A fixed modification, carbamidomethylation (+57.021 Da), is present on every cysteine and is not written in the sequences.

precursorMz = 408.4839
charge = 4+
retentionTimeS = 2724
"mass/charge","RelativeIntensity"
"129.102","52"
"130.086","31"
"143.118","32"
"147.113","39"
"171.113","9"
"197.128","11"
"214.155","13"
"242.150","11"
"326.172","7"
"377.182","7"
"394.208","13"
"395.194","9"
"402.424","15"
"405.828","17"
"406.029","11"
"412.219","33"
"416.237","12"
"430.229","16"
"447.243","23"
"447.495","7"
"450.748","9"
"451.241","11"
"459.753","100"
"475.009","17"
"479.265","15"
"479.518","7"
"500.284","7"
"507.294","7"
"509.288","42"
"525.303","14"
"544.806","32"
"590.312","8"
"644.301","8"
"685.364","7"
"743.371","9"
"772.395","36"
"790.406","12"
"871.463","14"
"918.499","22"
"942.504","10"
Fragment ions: 147.113 = y1 +K; 416.237 = y7 2+; 918.499 = y8 +S; 459.753 = y8 2+; 509.288 = y9 2+ +V; 544.806 = y10 2+ +A; 242.150 = b2 +QI; 430.229 = b4 +TS; 129.102 = y1-H2O; 130.086 = y1-NH3; 450.748 = y8-H2O 2+; 451.241 = y8-NH3 2+; 500.284 = y9-H2O 2+; 326.172 = b3-NH3; 412.219 = b4-H2O; 525.303 = b5-H2O; 214.155 = a2; 143.118 = internal AV-CO; 171.113 = internal AV
Best match: QITSIAVSAEREAKK (99%)
PTMs: none; Theoretical neutral mass: 1629.9050 Da; Backbone bonds with an ion: 7 of 14; Order taken from the database: Q1-I2, T3-S4, A9-K14

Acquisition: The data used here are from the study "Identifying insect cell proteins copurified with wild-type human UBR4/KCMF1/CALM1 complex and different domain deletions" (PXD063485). Derived from Trichoplusia ni. Recorded for this sample: strain: High Five cells; material: purified recombinant human UBR4/KCMF1/CALM1 complex with copurified insect proteins; extract: HisTrap affinity and size-exclusion purification. Cleavage enzyme: trypsin. Spectra were recorded on Orbitrap Exploris 480 using HCD fragmentation.